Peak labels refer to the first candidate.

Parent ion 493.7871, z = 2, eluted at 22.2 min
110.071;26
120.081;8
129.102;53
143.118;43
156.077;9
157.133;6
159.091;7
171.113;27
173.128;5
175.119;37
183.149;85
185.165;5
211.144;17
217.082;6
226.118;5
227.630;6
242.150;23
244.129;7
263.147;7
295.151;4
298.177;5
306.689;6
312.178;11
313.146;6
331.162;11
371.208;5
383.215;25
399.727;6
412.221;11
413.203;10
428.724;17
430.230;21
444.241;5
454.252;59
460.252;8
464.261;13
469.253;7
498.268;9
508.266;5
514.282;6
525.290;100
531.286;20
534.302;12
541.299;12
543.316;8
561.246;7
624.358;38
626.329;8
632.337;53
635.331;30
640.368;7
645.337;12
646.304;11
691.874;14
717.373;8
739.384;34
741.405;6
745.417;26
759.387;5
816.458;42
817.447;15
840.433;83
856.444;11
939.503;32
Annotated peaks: 632.34 -> y6; 143.12 -> a2; 816.46 -> y8; 175.12 -> y1; 171.11 -> b2; 745.42 -> y7; 242.15 -> b3; 531.29 -> y5; 460.25 -> y4; 399.73 -> y8-18(2+)
Leading candidate: GIALTAEGVR [secure, 99%]
Modified residues: none | Formula: C42H75N13O14 | Calculated monoisotopic mass: 985.5556 Da | Error: +4.1 ppm | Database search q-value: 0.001 | Precursor neutral mass: 985.560 Da | Residues the ladder does not order: G1-I2, E7-V9

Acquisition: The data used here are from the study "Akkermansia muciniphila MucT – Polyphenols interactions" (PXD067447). Species of origin: Akkermansia muciniphila ATCC BAA-835. Digestion of the proteins employed trypsin. Run on Orbitrap Exploris 480, fragmented with HCD.